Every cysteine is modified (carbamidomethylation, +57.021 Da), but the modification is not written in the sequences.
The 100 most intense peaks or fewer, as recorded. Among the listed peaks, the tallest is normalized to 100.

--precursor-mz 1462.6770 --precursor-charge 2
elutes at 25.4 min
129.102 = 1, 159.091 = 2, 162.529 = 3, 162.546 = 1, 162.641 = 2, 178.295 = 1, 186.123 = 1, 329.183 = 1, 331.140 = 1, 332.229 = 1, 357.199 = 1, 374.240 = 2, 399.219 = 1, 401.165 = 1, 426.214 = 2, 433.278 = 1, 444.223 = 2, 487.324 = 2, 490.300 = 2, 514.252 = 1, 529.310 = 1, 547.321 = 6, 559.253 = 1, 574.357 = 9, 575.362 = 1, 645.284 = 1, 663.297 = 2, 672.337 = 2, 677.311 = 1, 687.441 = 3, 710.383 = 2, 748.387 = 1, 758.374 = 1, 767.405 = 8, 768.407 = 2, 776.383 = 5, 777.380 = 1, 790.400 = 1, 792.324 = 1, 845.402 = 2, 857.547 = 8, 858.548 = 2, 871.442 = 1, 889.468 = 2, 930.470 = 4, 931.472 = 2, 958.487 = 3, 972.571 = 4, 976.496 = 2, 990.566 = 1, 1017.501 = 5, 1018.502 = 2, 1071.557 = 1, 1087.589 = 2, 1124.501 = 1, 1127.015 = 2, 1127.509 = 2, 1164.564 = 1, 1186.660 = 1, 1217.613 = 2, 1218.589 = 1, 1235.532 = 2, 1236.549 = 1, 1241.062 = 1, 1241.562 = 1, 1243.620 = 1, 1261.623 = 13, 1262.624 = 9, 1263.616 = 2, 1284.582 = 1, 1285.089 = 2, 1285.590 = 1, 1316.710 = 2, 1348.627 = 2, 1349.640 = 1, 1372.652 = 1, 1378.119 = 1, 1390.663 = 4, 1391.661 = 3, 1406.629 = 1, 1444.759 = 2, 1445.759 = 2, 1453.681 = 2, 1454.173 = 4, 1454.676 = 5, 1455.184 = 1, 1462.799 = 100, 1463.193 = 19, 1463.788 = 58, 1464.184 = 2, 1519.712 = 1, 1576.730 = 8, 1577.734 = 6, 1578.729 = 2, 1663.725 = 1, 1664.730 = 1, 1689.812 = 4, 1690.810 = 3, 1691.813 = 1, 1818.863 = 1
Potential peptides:
#1 IGWSLDSCSTQLGEEPFSYGYGGTGKK (confidence 99%)
Elemental formula: C129H190N32O44S; Monoisotopic mass: 2923.3334 Da; Share of listed intensity explained: 34%; Backbone bonds with an ion: 17 of 26; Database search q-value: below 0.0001; Neutral mass: 2923.339 Da
Peak identities: y(3) +GKK 332.229, y(4) +T 433.278, y(5) +G 490.300, y(6) +G 547.321, y(7) +Y 710.383, y(8) +G 767.405, y(9) +Y 930.470, y(10) +S 1017.501, y(11) +F 1164.564, y(12) +P 1261.623, y(13) +E 1390.663, y(14) +E 1519.712, y(15) +G 1576.730, y(16) +L 1689.812, y(16)(2+) 845.402, y(21)(2+) 1127.015, y(23)(2+) +LD 1241.062, y(24)(2+) +S 1284.582, b(4) 444.223, b(6) +LD 672.337, b(11) 1235.532, b(12) +L 1348.627, b(15) +GEE 1663.725, y(1)-H2O 129.102, y(6)-H2O 529.310, y(12)-H2O 1243.620, y(13)-H2O 1372.652, b(4)-H2O 426.214, p-H2O(2+) 1453.681, GK internal 186.123, GWS internal 331.140, Imm-W 159.091, y(8) iso1 768.407, y(9) iso1 931.472, y(10) iso1 1018.502, y(21)(2+) iso1 1127.509, y(23)(2+) iso1 1241.562, y(12) iso1 1262.624, y(12) iso2 1263.616, y(24)(2+) iso1 1285.089, y(24)(2+) iso2 1285.590, b(12) iso1 1349.640, y(13) iso1 1391.661, p-H2O(2+) iso1 1454.173, p-H2O(2+) iso2 1454.676, p-H2O(2+) iso3 1455.184, y(15) iso1 1577.734, y(15) iso2 1578.729, b(15) iso1 1664.730, y(16) iso1 1690.810, y(16) iso2 1691.813

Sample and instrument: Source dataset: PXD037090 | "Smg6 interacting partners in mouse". The sample material stems from Mus musculus. The study asks how the NMD endonuclease SMG6 acts in male germ cells and whether it links to the chromatoid body and the piRNA pathway. Testis lysates from adult mice were immunoprecipitated with anti-SMG6, anti-SMG7 or rabbit IgG control, and the bound proteins were identified by mass spectrometry. The proteins underwent trypsin digestion. Instrument and fragmentation method: LTQ Orbitrap Elite, HCD.